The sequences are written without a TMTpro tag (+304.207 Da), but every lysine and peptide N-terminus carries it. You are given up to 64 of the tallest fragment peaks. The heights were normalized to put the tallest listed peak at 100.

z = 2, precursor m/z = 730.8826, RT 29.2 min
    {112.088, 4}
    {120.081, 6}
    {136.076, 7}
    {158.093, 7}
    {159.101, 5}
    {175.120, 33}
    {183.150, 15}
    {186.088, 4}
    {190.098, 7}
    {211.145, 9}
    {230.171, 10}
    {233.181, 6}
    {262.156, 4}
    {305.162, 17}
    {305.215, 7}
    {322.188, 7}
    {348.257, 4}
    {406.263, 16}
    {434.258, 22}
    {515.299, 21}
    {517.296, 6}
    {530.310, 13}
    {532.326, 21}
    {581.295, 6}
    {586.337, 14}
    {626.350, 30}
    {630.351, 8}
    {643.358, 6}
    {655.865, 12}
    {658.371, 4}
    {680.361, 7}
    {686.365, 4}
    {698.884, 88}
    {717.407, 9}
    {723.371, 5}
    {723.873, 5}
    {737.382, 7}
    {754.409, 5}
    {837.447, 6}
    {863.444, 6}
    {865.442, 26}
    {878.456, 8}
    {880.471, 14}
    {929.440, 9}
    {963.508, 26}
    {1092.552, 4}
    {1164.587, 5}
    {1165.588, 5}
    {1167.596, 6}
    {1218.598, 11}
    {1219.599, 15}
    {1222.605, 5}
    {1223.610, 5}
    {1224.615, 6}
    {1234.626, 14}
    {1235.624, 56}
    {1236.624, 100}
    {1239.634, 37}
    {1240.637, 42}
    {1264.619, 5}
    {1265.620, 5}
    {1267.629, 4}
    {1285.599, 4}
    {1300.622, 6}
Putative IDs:
1. EM(ox)YGQPIFR (confident, 99%)
Mods: oxidation on M2
Elemental formula: C60[13C]7H102N14[15N]2O18S
Monoisotopic mass: 1459.7454 Da
Backbone bonds with an ion: 6 of 8
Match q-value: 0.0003
Protein match: Sodium/calcium exchanger 1 (Slc8a1, P70414)
Taxon: Mus musculus
Measured neutral mass: 1459.751 Da
Order not fixed by the main ion series: G4-Q5, P6-I7
Labelled peaks:
    {112.088, 4} immonium R-NH3
    {120.081, 6} immonium F
    {136.076, 7} immonium Y
    {158.093, 7} y1-NH3
    {159.101, 5} ?
    {175.120, 33} y1
    {183.150, 15} ?
    {186.088, 4} ?
    {190.098, 7} ?
    {211.145, 9} ?
    {230.171, 10} ?
    {233.181, 6} ?
    {262.156, 4} ?
    {305.162, 17} y2-NH3
    {305.215, 7} tag ion
    {322.188, 7} y2
    {348.257, 4} ?
    {406.263, 16} a1
    {434.258, 22} b1
    {515.299, 21} y4-NH3
    {517.296, 6} b2-CH4SO
    {530.310, 13} ?
    {532.326, 21} y4
    {581.295, 6} b2
    {586.337, 14} ?
    {626.350, 30} ?
    {630.351, 8} ?
    {643.358, 6} y5-NH3
    {655.865, 12} ?
    {658.371, 4} ?
    {680.361, 7} b3-CH4SO
    {686.365, 4} ?
    {698.884, 88} precursor-CH4SO++
    {717.407, 9} y6
    {723.371, 5} ?
    {723.873, 5} ?
    {737.382, 7} b4-CH4SO
    {754.409, 5} ?
    {837.447, 6} ?
    {863.444, 6} y7-NH3
    {865.442, 26} b5-CH4SO
    {878.456, 8} ?
    {880.471, 14} y7
    {929.440, 9} b5
    {963.508, 26} y8-CH4SO
    {1092.552, 4} ?
    {1164.587, 5} ?
    {1165.588, 5} ?
    {1167.596, 6} ?
    {1218.598, 11} ?
    {1219.599, 15} ?
    {1222.605, 5} ?
    {1223.610, 5} ?
    {1224.615, 6} ?
    {1234.626, 14} ?
    {1235.624, 56} ?
    {1236.624, 100} ?
    {1239.634, 37} ?
    {1240.637, 42} ?
    {1264.619, 5} ?
    {1265.620, 5} ?
    {1267.629, 4} ?
    {1285.599, 4} ?
    {1300.622, 6} ?

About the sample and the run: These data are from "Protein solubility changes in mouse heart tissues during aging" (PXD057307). This one is from Mus musculus. The sample: material: heart tissue; fraction: 31. Peptides were generated by digestion with trypsin. Note that the data were acquired on Q Exactive HF with HCD fragmentation.